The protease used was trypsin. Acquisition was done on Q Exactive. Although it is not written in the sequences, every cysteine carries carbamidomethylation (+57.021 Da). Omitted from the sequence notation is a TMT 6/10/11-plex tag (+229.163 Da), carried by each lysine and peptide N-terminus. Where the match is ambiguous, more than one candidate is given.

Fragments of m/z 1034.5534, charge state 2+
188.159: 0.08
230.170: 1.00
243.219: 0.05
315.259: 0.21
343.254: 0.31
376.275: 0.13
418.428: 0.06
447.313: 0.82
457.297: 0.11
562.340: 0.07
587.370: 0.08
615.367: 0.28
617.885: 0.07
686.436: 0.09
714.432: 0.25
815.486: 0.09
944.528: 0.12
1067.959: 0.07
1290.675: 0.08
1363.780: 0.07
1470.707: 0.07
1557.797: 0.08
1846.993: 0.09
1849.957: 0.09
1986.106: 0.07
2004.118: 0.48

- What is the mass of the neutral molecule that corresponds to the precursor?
  (m/z − 1.00728) × 2 = 2067.092 Da.

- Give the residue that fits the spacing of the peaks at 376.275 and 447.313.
  The residue matching the gap of 71.038 is alanine (A), residue mass 71.037.

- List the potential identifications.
  INGTVTENM[+15.9949]SLTDAK
Chance of being right: 99%

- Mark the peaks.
  376.275 = y(1); 447.313 = y(2); 562.340 = y(3); 343.254 = b(1); 457.297 = b(2); 615.367 = b(4); 714.432 = b(5); 815.486 = b(6); 944.528 = b(7); 1290.675 = y(10)-CH4SO; 1557.797 = b(13)-CH4SO; 315.259 = a(1); 587.370 = a(4); 686.436 = a(5); 230.170 = whole tag

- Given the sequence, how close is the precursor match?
  The theoretical m/z is 1034.5535, which gives an error of -0.1 ppm.